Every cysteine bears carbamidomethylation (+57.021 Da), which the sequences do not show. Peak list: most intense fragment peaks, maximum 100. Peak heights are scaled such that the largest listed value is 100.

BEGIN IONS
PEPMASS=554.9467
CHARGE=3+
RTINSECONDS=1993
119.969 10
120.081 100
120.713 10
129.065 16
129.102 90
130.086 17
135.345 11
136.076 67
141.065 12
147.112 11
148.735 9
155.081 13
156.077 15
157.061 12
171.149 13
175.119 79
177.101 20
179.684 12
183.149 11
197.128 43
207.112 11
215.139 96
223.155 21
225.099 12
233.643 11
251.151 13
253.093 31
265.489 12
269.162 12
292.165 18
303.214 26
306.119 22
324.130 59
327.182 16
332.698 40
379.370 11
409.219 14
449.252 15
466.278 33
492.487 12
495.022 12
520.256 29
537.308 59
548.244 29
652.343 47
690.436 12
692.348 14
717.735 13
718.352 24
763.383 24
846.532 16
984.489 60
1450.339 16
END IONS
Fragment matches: {"175.119": "y1", "303.214": "y2", "466.278": "y3", "233.643": "y3(2+)", "269.162": "y4(2+)", "652.343": "y5", "984.489": "y8", "449.252": "y3-NH3", "763.383": "y6-NH3", "548.244": "b5-H2O", "718.352": "b7-H2O", "215.139": "a2", "223.155": "internal-HI-CO", "225.099": "internal-DH-CO", "251.151": "internal-HI", "253.093": "internal-DH", "292.165": "internal-YK", "324.130": "internal-ADH", "120.081": "imm F", "136.076": "imm Y"}
Candidate peptides:
- ELADHIGFQDAYKR (fairly confident, 90%)
Modified residues: none | Formula: C74H111N21O23 | Calculated monoisotopic mass: 1661.8162 Da | Precursor mass error: +1.3 ppm | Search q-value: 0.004 | Protein match: Osteocalcin (Bglap, P04640) | Residues: 80-93 | Cleavage: one end was not made by the enzyme | Residues the ladder does not order: E1-I6, G7-Q9

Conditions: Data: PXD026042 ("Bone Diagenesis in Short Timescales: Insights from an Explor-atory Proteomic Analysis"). The biological source of the sample is Rattus rattus. Exploratory bottom-up proteomics of rat limb bones to see how post-mortem conditions affect bone protein decay over short forensic timescales. Whole carcasses and excised fleshed limbs were exposed on a plastic surface, and defleshed bones were buried in soil. Samples were retrieved at intervals over 28 weeks, with 0-week controls. Sample details: material: limb bone; extract: acid-insoluble guanidine hydrochloride extract. The proteins were cleaved with trypsin. These spectra were measured on Q Exactive HF.